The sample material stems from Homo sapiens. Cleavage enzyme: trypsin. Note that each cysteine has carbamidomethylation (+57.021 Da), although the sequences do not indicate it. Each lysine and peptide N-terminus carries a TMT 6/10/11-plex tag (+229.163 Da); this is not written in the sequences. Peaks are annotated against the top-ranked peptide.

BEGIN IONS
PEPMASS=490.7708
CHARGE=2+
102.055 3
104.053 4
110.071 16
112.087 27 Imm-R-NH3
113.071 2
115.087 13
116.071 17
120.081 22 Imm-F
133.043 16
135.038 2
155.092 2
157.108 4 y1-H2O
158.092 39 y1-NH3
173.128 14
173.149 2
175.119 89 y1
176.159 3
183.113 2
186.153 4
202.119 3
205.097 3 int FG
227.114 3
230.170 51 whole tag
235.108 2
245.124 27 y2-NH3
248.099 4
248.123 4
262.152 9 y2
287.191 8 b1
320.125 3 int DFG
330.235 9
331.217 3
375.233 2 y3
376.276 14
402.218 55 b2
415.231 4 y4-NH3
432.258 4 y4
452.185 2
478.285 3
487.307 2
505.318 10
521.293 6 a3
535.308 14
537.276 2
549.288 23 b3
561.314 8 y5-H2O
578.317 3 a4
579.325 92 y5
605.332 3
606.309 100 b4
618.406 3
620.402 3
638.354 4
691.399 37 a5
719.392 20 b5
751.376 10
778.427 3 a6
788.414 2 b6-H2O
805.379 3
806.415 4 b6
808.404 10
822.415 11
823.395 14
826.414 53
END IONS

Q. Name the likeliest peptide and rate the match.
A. GDFGLSR, probability 99%

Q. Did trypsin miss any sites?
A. No, none.

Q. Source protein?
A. Focal adhesion kinase 1 (PTK2, Q05397), residues 563 to 569; it is shared, with other genes numbering 1.